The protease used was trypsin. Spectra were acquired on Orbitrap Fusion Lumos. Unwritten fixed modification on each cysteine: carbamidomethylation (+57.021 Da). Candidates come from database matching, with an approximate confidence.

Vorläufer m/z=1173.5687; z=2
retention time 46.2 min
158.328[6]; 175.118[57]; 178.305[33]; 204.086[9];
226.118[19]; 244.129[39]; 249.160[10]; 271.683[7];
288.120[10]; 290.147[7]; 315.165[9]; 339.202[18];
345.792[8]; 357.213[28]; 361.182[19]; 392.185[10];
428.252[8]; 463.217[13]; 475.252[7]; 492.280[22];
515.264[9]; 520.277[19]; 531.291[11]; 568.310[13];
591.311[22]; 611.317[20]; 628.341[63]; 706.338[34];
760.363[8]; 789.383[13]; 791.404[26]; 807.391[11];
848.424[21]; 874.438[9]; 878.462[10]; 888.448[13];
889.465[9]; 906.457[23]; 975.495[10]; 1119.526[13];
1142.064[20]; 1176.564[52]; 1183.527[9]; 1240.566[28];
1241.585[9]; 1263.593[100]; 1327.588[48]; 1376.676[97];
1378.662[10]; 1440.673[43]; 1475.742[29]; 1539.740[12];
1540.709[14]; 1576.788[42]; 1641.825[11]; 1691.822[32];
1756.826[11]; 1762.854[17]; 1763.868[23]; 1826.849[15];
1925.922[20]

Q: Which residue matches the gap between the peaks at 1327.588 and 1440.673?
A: Observed difference: 113.085. Matching residue: leucine or isoleucine (L/I). Residue mass: 113.084.

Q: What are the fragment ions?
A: 175.118 -> y1, 290.147 -> y2, 1183.527 -> y11, 1240.566 -> y12, 1327.588 -> y13, 1440.673 -> y14, 1826.849 -> y18, 244.129 -> b2, 357.213 -> b3, 520.277 -> b4, 591.311 -> b5, 706.338 -> b6, 807.391 -> b7, 906.457 -> b8, 1539.740 -> b15, 226.118 -> b2-H2O, 339.202 -> b3-H2O, 789.383 -> b7-H2O, 888.448 -> b8-H2O, 492.280 -> a4, 878.462 -> a8, 288.120 -> internal AN(+0.98)T, 315.165 -> internal LSGG, 463.217 -> internal DLYA

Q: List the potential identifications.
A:
  KDLYAN(+0.98)TVLSGGSTMYPGISDR - very likely

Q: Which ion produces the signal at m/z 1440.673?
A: Assignment for m/z 1440.673: y14, i.e. the last 14 residues (LSGGSTMYPGISDR), charge 1+.

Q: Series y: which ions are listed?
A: y1, y2, y11, y12, y13, y14 and y18.

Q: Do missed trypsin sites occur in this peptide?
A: Missed cleavage count: 1; located after K1.

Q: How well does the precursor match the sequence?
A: Calculated m/z 1173.5677 implies an error of +0.8 ppm.